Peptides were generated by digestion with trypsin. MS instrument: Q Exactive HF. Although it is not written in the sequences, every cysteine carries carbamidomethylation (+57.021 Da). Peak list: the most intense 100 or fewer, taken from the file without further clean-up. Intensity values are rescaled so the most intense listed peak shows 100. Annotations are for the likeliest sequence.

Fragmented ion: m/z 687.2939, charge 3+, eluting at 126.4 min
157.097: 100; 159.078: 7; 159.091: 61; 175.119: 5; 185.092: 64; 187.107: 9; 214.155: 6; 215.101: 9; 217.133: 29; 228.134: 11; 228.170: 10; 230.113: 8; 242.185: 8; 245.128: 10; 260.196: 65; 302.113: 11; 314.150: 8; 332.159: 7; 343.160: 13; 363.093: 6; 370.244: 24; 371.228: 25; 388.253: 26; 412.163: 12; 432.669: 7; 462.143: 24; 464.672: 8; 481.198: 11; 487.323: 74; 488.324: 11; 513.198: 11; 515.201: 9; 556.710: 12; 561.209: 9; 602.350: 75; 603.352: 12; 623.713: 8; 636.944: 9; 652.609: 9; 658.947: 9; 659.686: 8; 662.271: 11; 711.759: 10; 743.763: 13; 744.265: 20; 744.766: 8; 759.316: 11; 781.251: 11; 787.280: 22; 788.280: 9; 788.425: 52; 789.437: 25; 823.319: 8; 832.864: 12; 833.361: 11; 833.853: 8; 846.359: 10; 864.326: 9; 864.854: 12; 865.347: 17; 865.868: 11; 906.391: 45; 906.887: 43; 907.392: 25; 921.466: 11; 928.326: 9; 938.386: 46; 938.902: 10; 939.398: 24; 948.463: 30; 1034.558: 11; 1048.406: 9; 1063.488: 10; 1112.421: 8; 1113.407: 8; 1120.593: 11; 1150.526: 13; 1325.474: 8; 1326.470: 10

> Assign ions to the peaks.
[(260.196, "y2 +LK"), (388.253, "y3 +Q"), (487.323, "y4 +V"), (602.350, "y5 +D"), (788.425, "y6 +W"), (948.463, "y7 +C"), (1063.488, "y8 +D"), (1150.526, "y9 +S"), (864.854, "y13^2"), (938.386, "y14^2 +F"), (185.092, "b2 +SP"), (332.159, "b3 +F"), (1112.421, "b9"), (556.710, "b9^2"), (787.280, "b12^2 +CWD"), (242.185, "y2-18"), (370.244, "y3-18"), (371.228, "y3-17"), (832.864, "y13-64^2"), (906.391, "y14-64^2"), (314.150, "b3-18"), (846.359, "b7-64"), (1048.406, "b9-64"), (157.097, "a2"), (187.107, "int. DV-28"), (215.101, "int. DV"), (217.133, "int. PF-28"), (228.134, "int. VQ"), (245.128, "int. PF"), (302.113, "int. WD"), (343.160, "int. DVQ"), (462.143, "int. DCW"), (561.209, "int. CWDV"), (823.319, "int. PFCRM[+15.9949]D"), (159.091, "immonium W"), (488.324, "y4 13C"), (603.352, "y5 13C"), (833.361, "y13-64^2 13C"), (906.887, "y14-64^2 13C"), (907.392, "y14-64^2 13C2")]

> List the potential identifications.
SPFCRM[+15.9949]DSDCWDVQLK
ID confidence: 0.99